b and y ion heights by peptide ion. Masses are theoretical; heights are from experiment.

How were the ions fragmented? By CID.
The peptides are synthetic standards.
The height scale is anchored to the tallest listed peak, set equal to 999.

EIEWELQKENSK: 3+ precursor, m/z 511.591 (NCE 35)
147.11 1 y(1)
234.14 1 y(2)
239.12 1 y(4)^2+
243.13 6 b(2)
303.17 27 y(5)^2+
348.19 6 y(3)
367.20 16 y(6)^2+
372.18 2 b(3)
423.74 121 y(7)^2+
477.23 13 y(4)
488.26 999 y(8)^2+
528.77 1 b(8)^2+
581.30 571 y(9)^2+
593.29 1 b(9)^2+
605.33 1 y(5)
645.82 190 y(10)^2+
650.31 1 b(10)^2+
687.30 1 b(5)
702.36 4 y(11)^2+
800.38 1 b(6)
846.47 1 y(7)
928.44 1 b(7)
1185.58 1 b(9)

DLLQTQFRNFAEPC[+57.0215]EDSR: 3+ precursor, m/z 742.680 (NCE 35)
229.12 38 b(2)
262.15 95 y(2)
333.63 15 y(5)^2+
342.20 35 b(3)
377.18 32 y(3)
382.16 314 y(6)^2+
446.68 46 y(7)^2+
470.26 62 b(4)
482.20 57 y(8)^2+
506.22 76 y(4)
555.73 54 y(9)^2+
558.79 62 b(9)^2+
571.31 59 b(5)
612.75 94 y(10)^2+
632.33 348 b(10)^2+
667.85 574 b(11)^2+
690.80 171 y(11)^2+
699.37 164 b(6)
732.37 999 b(12)^2+
763.30 930 y(6)
764.34 499 y(12)^2+
780.89 29 b(13)^2+
828.37 200 y(13)^2+
846.44 90 b(7)
860.91 68 b(14)^2+
878.89 453 y(14)^2+
892.35 423 y(7)
942.92 360 y(15)^2+
963.38 208 y(8)
999.46 251 y(16)^2+
1002.54 45 b(8)
1026.46 80 b(17)^2+
1056.00 31 y(17)^2+
1110.45 38 y(9)
1116.58 29 b(9)
1224.49 42 y(10)
1263.65 21 b(10)
1334.69 37 b(11)
1463.73 145 b(12)
1527.66 2 y(12)

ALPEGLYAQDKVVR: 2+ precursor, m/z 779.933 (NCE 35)
274.19 6 y(2)
282.18 1 b(3)
373.26 11 y(3)
408.24 1 y(7)^2+
411.22 2 b(4)
468.25 8 b(5)
489.77 6 y(8)^2+
501.35 70 y(4)
546.31 3 y(9)^2+
574.82 70 y(10)^2+
581.33 19 b(6)
616.38 17 y(5)
639.35 7 y(11)^2+
643.34 2 b(12)^2+
687.87 999 y(12)^2+
692.88 2 b(13)^2+
744.39 66 b(7)
744.41 66 y(13)^2+
744.44 66 y(6)
815.43 79 b(8)
815.47 79 y(7)
943.49 5 b(9)
978.54 88 y(8)
1058.52 25 b(10)
1091.62 19 y(9)
1148.64 35 y(10)
1186.61 4 b(11)
1277.68 8 y(11)
1285.68 5 b(12)
1374.74 30 y(12)
1384.75 12 b(13)